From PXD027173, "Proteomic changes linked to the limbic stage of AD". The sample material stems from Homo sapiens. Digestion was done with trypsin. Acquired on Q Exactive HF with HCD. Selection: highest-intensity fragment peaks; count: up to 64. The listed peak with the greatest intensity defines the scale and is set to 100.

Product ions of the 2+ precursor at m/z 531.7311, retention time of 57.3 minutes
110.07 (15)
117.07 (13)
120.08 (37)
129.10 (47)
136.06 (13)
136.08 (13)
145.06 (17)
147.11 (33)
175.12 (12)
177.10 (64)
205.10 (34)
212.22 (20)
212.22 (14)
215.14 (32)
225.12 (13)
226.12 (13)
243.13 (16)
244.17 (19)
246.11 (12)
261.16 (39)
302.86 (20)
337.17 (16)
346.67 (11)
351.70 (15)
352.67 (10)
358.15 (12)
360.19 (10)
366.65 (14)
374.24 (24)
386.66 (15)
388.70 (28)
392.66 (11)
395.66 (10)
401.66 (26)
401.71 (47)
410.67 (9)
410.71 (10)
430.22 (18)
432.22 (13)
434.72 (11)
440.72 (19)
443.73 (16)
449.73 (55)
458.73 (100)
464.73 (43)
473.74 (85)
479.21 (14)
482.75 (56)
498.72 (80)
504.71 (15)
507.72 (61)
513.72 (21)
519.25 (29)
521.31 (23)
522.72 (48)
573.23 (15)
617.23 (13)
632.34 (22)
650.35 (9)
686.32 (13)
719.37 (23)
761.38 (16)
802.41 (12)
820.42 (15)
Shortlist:
#1 SGTS[Phospho]EFLNK [99%]
Theoretical neutral mass: 1061.4431 Da
Error: +4.3 ppm
Explained intensity: 28%
Backbone bonds with an ion: 7 of 8
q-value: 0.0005
Protein match: Endoplasmin (HSP90B1, P14625)
Organism: Homo sapiens
Identified fragments: 117.07 = a2, 120.08 = F immonium, 129.10 = y1-18, 145.06 = b2, 147.11 = y1, 246.11 = b3, 261.16 = y2, 360.19 = y6-98^2, 374.24 = y3, 410.71 = y7-98^2, 479.21 = y8-18^2, 482.75 = precursor-98^2, 521.31 = y4, 522.72 = precursor-18^2, 632.34 = y5-18, 650.35 = y5, 719.37 = y6-98, 820.42 = y7-98